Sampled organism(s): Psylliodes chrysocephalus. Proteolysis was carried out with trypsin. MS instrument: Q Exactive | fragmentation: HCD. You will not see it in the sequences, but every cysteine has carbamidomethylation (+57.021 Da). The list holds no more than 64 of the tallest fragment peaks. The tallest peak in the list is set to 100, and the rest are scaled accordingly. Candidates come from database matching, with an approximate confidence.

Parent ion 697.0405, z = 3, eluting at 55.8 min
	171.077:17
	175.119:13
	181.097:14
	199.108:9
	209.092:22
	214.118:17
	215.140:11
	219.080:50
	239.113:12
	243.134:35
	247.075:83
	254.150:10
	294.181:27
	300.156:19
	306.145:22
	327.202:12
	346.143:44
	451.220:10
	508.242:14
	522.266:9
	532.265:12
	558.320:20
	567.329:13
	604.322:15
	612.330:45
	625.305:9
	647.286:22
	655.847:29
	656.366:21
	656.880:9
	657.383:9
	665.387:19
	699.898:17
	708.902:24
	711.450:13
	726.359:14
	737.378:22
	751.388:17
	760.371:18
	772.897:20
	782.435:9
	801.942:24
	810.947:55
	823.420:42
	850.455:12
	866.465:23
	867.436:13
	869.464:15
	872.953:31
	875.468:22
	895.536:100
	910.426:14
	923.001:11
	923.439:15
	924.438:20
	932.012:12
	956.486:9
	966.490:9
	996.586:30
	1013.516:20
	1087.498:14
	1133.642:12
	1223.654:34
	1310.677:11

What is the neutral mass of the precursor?
Neutral mass = 3 × (m/z − 1.00728) = 2088.100 Da.

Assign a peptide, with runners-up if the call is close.
1. EPLEGFSPVHTPSPVNIIR (prob. 0.99)

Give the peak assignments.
{"175.119": "y1", "711.450": "y6", "895.536": "y8", "996.586": "y9", "1133.642": "y10", "567.329": "y10²⁺", "665.387": "y12²⁺", "708.902": "y13²⁺", "782.435": "y14²⁺", "810.947": "y15²⁺", "875.468": "y16²⁺", "932.012": "y17²⁺", "558.320": "y10-H2O²⁺", "699.898": "y13-H2O²⁺", "801.942": "y15-H2O²⁺", "866.465": "y16-H2O²⁺", "923.001": "y17-H2O²⁺", "209.092": "b2-H2O", "451.220": "b4-H2O", "508.242": "b5-H2O", "199.108": "a2", "300.156": "LEG internal", "327.202": "VNI internal"}